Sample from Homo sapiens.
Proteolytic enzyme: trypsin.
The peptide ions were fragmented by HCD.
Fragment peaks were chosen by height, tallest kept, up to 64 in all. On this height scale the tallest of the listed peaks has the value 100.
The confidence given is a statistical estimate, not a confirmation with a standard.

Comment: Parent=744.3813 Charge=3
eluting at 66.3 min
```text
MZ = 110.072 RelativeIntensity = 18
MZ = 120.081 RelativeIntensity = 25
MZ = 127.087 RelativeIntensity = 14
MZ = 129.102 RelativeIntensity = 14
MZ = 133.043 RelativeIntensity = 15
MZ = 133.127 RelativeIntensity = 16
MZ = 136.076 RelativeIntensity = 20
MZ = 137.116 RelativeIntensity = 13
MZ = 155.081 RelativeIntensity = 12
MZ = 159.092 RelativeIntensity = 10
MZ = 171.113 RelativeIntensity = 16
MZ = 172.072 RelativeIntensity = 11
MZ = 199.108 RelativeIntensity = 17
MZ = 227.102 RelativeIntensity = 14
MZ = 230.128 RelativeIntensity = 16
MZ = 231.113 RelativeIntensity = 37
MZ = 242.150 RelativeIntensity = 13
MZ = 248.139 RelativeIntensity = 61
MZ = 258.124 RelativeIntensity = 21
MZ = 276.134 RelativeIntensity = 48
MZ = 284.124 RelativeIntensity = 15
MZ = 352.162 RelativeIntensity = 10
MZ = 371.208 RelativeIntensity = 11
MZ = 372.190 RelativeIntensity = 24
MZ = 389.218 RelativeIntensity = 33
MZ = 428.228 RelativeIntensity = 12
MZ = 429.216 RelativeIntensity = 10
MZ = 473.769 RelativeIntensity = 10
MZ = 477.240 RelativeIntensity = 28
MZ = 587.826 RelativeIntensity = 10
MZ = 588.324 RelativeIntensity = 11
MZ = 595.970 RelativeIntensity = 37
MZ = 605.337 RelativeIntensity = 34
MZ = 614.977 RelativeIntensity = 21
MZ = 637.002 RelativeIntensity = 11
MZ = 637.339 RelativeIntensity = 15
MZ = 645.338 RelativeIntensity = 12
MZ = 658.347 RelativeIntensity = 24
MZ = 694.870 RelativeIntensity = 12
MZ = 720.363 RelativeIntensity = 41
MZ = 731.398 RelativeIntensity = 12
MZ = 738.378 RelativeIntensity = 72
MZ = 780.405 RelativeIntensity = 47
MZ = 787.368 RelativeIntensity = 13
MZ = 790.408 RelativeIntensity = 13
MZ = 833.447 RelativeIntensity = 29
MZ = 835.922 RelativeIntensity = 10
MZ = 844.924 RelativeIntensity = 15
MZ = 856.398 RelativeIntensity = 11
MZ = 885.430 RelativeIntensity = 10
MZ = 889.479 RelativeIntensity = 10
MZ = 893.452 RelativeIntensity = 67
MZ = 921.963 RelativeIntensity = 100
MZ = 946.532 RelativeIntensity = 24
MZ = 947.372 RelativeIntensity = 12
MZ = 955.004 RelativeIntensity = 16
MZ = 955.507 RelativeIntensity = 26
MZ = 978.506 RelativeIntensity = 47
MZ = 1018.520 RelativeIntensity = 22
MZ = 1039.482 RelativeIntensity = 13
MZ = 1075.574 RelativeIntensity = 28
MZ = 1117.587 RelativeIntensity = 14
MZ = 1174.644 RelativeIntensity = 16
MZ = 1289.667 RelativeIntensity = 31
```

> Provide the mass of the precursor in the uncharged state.
In daltons, 2230.122, from (m/z − 1.00728) × 3.

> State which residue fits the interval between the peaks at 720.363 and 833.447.
Spacing 113.084 -> leucine or isoleucine (L/I), residue mass 113.084.

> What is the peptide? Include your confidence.
1) QFLGPEGNVDVELIDKSTNR: 99%

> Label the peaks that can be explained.
* 120.081 = imm. F
* 127.087 = internal-GP-28
* 155.081 = internal-GP
* 171.113 = internal-LG
* 172.072 = internal-GN
* 199.108 = internal-PE-28
* 227.102 = internal-PE
* 248.139 = a(2)
* 258.124 = b(2)-18
* 276.134 = b(2)
* 284.124 = internal-GPE
* 371.208 = b(3)-18
* 372.190 = b(3)-17
* 389.218 = b(3)
* 428.228 = b(4)-18
* 429.216 = b(4)-17
* 473.769 = y(8)^2
* 477.240 = y(4)
* 587.826 = y(10)^2
* 588.324 = y(10)^2 M+1
* 605.337 = y(5)
* 614.977 = y(17)^3
* 645.338 = y(11)^2
* 694.870 = y(12)^2
* 720.363 = y(6)
* 738.378 = p-18^3
* 780.405 = y(14)^2
* 833.447 = y(7)
* 835.922 = y(15)-18^2
* 844.924 = y(15)^2
* 893.452 = y(16)^2
* 921.963 = y(17)^2
* 946.532 = y(8)
* 978.506 = y(18)^2
* 1039.482 = b(10)-18
* 1075.574 = y(9)
* 1174.644 = y(10)
* 1289.667 = y(11)